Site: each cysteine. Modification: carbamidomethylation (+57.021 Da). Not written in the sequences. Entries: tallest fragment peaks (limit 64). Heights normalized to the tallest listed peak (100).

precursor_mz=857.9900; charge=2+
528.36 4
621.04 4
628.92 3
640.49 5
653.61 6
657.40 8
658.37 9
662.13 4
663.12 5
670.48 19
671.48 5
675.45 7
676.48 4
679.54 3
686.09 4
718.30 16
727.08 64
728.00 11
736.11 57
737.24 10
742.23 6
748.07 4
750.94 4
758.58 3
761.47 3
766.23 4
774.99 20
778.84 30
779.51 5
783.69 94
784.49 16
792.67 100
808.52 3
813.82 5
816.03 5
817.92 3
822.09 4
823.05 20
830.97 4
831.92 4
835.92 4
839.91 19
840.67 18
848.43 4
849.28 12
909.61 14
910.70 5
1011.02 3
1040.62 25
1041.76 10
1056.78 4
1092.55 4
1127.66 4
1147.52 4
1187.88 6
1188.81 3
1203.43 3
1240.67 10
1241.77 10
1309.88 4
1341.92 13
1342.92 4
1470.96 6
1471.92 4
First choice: TIANQFPLNKLTELL
How sure: 0.99
Modified residues: none
Molecular formula: C79H131N19O23
Mass error: -0.6 ppm
Explained intensity: 58%
Bond coverage: 7 of 14
Protein match: Phenylalanine--tRNA ligase beta subunit (FARSB, Q9NSD9)
Position in protein: 386-400
Organism: Homo sapiens
Explained peaks: 528.36 -> b5 | 657.40 -> b6-H2O | 658.37 -> b6-NH3 | 675.45 -> b6 | 676.48 -> b6 isotope | 727.08 -> b13-H2O^2+ | 736.11 -> b13^2+ | 783.69 -> b14-H2O^2+ | 792.67 -> b14^2+ | 849.28 -> precursor-H2O^2+ | 1040.62 -> y9 | 1041.76 -> y9 isotope | 1127.66 -> b10 | 1187.88 -> y10 | 1188.81 -> y10 isotope | 1240.67 -> b11 | 1241.77 -> b11 isotope | 1341.92 -> b12 | 1342.92 -> b12 isotope | 1470.96 -> b13 | 1471.92 -> b13 isotope

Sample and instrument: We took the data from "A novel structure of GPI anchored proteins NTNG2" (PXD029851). organism=Homo sapiens. The sample: strain: Expi293F; material: purified protein from PI-PLC-released cell supernatant; genotype: transient expression of HA-NTNG2; extract: HA affinity purification, in-gel chymotrypsin digest. enzyme=chymotrypsin. Instrument = LTQ Orbitrap Velos. Fragment masses are of low resolution, good to about 0.5 m/z.